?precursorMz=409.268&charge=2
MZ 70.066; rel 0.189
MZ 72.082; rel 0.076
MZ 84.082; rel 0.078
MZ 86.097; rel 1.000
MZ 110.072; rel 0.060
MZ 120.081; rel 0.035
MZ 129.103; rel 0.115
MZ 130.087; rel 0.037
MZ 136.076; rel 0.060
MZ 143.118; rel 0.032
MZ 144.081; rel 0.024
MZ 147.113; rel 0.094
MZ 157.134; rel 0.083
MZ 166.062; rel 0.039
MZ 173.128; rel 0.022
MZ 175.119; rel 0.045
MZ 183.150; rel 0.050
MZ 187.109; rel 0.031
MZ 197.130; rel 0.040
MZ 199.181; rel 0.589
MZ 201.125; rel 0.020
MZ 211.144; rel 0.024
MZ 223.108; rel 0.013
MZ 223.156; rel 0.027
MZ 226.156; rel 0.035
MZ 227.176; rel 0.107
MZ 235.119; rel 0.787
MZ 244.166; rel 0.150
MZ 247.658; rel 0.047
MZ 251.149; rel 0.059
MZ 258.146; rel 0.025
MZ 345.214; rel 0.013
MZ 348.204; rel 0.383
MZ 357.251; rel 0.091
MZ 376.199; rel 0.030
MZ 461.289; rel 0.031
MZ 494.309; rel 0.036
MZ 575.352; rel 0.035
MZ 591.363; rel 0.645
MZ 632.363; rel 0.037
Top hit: LLPHIPK, probability 0.99
Modified residues: none; Formula: C40H68N10O8; Monoisotopic mass: 816.5222 Da; Cleavages seen: 5 of 6; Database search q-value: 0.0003; Protein: Isoleucine--tRNA ligase, cytoplasmic (SMACR_07812, A0A8S8ZH26); Precursor neutral mass: 816.521 Da; Order taken from the database: none
Labelled peaks:
MZ 70.066; rel 0.189; id immonium P
MZ 72.082; rel 0.076; id ?
MZ 84.082; rel 0.078; id immonium K-NH3
MZ 86.097; rel 1.000; id immonium L/I
MZ 110.072; rel 0.060; id immonium H
MZ 120.081; rel 0.035; id ?
MZ 129.103; rel 0.115; id y1-H2O
MZ 130.087; rel 0.037; id y1-NH3
MZ 136.076; rel 0.060; id ?
MZ 143.118; rel 0.032; id ?
MZ 144.081; rel 0.024; id ?
MZ 147.113; rel 0.094; id y1
MZ 157.134; rel 0.083; id ?
MZ 166.062; rel 0.039; id ?
MZ 173.128; rel 0.022; id ?
MZ 175.119; rel 0.045; id ?
MZ 183.150; rel 0.050; id int LP-CO
MZ 187.109; rel 0.031; id ?
MZ 197.130; rel 0.040; id ?
MZ 199.181; rel 0.589; id a2
MZ 201.125; rel 0.020; id ?
MZ 211.144; rel 0.024; id int LP
MZ 223.108; rel 0.013; id ?
MZ 223.156; rel 0.027; id int HI-CO
MZ 226.156; rel 0.035; id y2-H2O
MZ 227.176; rel 0.107; id b2
MZ 235.119; rel 0.787; id int PH
MZ 244.166; rel 0.150; id y2
MZ 247.658; rel 0.047; id y4^2+
MZ 251.149; rel 0.059; id int HI
MZ 258.146; rel 0.025; id ?
MZ 345.214; rel 0.013; id ?
MZ 348.204; rel 0.383; id int LPH
MZ 357.251; rel 0.091; id y3
MZ 376.199; rel 0.030; id ?
MZ 461.289; rel 0.031; id b4
MZ 494.309; rel 0.036; id y4
MZ 575.352; rel 0.035; id ?
MZ 591.363; rel 0.645; id y5
MZ 632.363; rel 0.037; id ?

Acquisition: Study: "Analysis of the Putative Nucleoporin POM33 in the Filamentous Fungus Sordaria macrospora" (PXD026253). The sample under study is from Sordaria macrospora. Sample conditions: material: mycelium; medium: biomalt maize medium (BMM), liquid; time: 3 days growth; extract: anti-TagRFP-T pulldown, in-gel tryptic digest. Enzyme used for proteolysis: trypsin. MS used: Q Exactive HF. Note that fragments of known charge are reported as if singly charged.